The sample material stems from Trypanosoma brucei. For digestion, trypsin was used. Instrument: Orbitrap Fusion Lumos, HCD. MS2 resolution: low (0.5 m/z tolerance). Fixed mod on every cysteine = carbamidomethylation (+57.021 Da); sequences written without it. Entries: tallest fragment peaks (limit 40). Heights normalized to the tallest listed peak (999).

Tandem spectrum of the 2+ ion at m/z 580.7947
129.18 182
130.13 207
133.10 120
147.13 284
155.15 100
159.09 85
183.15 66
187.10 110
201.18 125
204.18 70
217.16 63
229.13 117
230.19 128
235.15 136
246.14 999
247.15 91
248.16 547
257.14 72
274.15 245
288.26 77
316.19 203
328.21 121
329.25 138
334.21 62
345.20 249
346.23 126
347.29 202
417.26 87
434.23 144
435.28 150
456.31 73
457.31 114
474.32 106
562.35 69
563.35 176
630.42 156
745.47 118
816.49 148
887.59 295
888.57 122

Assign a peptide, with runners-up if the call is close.
CLAADGVQQAK (almost certain)

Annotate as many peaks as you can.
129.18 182 y1-H2O
130.13 207 y1-NH3
133.10 120 a1
147.13 284 y1
155.15 100 n/a
159.09 85 n/a
183.15 66 n/a
187.10 110 n/a
201.18 125 y2-NH3
204.18 70 n/a
217.16 63 n/a
229.13 117 n/a
230.19 128 n/a
235.15 136 n/a
246.14 999 a2
247.15 91 n/a
248.16 547 n/a
257.14 72 b2-NH3
274.15 245 b2
288.26 77 n/a
316.19 203 n/a
328.21 121 y3-H2O
329.25 138 y3-NH3
334.21 62 n/a
345.20 249 b3
346.23 126 y3
347.29 202 n/a
417.26 87 n/a
434.23 144 n/a
435.28 150 n/a
456.31 73 y4-H2O
457.31 114 y4-NH3
474.32 106 y4
562.35 69 n/a
563.35 176 n/a
630.42 156 y6
745.47 118 y7
816.49 148 y8
887.59 295 y9
888.57 122 y9 M+1

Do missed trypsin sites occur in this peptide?
No.